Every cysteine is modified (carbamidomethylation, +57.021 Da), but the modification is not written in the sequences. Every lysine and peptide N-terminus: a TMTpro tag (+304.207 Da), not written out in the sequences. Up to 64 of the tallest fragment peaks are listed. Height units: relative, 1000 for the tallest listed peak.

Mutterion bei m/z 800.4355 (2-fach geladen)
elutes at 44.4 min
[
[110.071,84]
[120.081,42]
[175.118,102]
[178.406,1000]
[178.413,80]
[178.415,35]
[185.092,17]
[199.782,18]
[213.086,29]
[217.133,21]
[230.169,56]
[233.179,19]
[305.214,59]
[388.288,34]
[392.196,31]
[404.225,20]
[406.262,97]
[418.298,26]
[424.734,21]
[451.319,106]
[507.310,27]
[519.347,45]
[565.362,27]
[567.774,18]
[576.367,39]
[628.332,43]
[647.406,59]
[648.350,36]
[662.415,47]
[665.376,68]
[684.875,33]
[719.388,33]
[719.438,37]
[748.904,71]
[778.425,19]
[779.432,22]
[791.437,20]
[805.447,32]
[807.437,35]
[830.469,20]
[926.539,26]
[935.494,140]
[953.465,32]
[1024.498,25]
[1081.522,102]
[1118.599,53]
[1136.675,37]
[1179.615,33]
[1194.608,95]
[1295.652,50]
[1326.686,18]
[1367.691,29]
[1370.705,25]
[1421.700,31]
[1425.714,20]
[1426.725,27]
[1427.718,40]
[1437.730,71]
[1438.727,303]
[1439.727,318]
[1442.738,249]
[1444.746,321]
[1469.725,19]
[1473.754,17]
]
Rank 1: TLGACQPFFVR
Estimated probability: 0.99
Next best: none
Formula: C67[13C]7H115N17[15N]2O18S
Mass error: +0.0 ppm
Bonds covered: 9 of 10
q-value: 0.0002
From protein: Unconventional myosin-VIIa (MYO7A, Q13402)
Position in protein: 624-634
Protein's organism: Homo sapiens
Observed mass: 1598.856 Da
Peak labels:
[
[110.071,84] none
[120.081,42] imm F
[175.118,102] y1
[178.406,1000] none
[178.413,80] none
[178.415,35] none
[185.092,17] none
[199.782,18] none
[213.086,29] none
[217.133,21] none
[230.169,56] none
[233.179,19] none
[305.214,59] whole tag
[388.288,34] none
[392.196,31] internal PFF
[404.225,20] y3-NH3
[406.262,97] b1
[418.298,26] none
[424.734,21] none
[451.319,106] none
[507.310,27] none
[519.347,45] b2
[565.362,27] none
[567.774,18] none
[576.367,39] b3
[628.332,43] none
[647.406,59] b4
[648.350,36] y5-NH3
[662.415,47] none
[665.376,68] y5
[684.875,33] none
[719.388,33] none
[719.438,37] none
[748.904,71] none
[778.425,19] none
[779.432,22] none
[791.437,20] precursor-H2O 2+
[805.447,32] none
[807.437,35] b5
[830.469,20] none
[926.539,26] none
[935.494,140] b6
[953.465,32] y7
[1024.498,25] y8
[1081.522,102] y9
[1118.599,53] none
[1136.675,37] none
[1179.615,33] b8
[1194.608,95] y10
[1295.652,50] none
[1326.686,18] b9
[1367.691,29] none
[1370.705,25] none
[1421.700,31] none
[1425.714,20] none
[1426.725,27] none
[1427.718,40] none
[1437.730,71] none
[1438.727,303] none
[1439.727,318] none
[1442.738,249] none
[1444.746,321] none
[1469.725,19] none
[1473.754,17] none
]

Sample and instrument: The sample was sourced from Homo sapiens. Peptides were produced with trypsin as the protease. Fragmentation: HCD; instrument: Orbitrap Fusion Lumos.